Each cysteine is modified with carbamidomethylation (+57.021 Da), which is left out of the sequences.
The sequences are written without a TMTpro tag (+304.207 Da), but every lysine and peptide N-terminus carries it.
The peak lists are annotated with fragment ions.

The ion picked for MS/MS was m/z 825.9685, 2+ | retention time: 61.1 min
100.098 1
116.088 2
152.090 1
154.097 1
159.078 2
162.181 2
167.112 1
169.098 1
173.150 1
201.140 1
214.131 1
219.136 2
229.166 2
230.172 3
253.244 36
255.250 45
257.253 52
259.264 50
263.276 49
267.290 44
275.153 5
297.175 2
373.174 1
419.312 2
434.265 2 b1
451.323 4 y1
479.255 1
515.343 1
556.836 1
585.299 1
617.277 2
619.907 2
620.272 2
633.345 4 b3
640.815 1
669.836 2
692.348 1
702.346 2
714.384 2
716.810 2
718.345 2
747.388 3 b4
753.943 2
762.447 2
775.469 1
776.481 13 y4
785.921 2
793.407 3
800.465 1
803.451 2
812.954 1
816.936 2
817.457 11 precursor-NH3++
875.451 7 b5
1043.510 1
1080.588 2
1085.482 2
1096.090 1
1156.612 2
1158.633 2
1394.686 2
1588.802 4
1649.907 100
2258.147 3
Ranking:
#1 EAQNQPIDK - fairly confident, 90%
Modified residues: only the fixed ones
Explained intensity: 9%
Cleavages seen: 5 of 8
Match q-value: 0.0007
Source protein: Cleavage stimulation factor subunit 3 (Cstf3, G3GYX4)
Residues: 41-49
Taxon: Cricetulus griseus
Precursor neutral mass: 1649.922 Da
Residues whose order the peaks leave open: A2-Q3, P6-D8

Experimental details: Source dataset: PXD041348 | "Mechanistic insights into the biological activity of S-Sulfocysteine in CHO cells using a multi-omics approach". Organism of origin: Cricetulus griseus. Enzyme: trypsin. What were the spectra measured on? timsTOF Pro.